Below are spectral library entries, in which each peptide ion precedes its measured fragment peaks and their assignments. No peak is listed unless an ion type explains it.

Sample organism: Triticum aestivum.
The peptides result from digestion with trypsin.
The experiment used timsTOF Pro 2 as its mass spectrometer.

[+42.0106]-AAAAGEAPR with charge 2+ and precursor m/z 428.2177
228.132 10 a3
256.129 46 b3
327.165 4 b4
472.250 12 y4
529.271 50 y5
583.278 3 y6-NH3
600.308 100 y6
How sure: 99%